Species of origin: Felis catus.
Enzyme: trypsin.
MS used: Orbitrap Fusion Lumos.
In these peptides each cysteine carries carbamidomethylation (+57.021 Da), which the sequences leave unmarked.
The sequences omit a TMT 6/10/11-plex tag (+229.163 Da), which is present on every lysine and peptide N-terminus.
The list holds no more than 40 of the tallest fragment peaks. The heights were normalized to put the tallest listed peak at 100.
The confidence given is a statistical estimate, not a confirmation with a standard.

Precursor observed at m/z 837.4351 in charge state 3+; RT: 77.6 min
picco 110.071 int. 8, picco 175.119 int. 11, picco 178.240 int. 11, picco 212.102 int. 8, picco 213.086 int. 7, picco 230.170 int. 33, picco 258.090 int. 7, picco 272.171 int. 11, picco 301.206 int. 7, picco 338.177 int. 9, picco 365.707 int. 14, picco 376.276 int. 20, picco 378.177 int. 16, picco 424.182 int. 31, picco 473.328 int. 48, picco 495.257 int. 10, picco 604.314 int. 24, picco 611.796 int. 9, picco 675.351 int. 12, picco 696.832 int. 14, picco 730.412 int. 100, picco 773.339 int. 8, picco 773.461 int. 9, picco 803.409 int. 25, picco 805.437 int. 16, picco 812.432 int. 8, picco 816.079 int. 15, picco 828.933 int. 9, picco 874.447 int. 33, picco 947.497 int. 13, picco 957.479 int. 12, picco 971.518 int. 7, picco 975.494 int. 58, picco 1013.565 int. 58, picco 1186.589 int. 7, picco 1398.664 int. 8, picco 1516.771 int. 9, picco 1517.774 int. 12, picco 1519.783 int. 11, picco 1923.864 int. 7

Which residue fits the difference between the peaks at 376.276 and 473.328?
Observed difference: 97.052. Matching residue: proline (P). Residue mass: 97.053.

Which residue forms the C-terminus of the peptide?
Lysine (K)

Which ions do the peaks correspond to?
| m/z | ion |
|---|---|
| 376.276 | y1 |
| 473.328 | y2 |
| 730.412 | y4 |
| 365.707 | y4^2 |
| 1013.565 | y7 |
| 301.206 | b1 |
| 604.314 | b4 |
| 675.351 | b5 |
| 803.409 | b6 |
| 874.447 | b7 |
| 975.494 | b8 |
| 1186.589 | b11 |
| 1398.664 | b13 |
| 957.479 | b8-H2O |
| 947.497 | a8 |
| 212.102 | int PGG |
| 213.086 | int PD |
| 258.090 | int PC |
| 424.182 | int PGGPD |
| 230.170 | cleaved tag |

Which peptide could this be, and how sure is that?
ASSEAQATPGGPDVPSVPCPK
Match probability: 0.99
Alternative assignments: none found

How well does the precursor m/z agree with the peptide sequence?
Referenced to the computed m/z of 837.4369, the error is -2.1 ppm.

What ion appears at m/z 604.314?
m/z 604.314 corresponds to b4, i.e. the first 4 residues (ASSE), charge 1+.

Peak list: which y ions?
y1, y2, y4 and y7.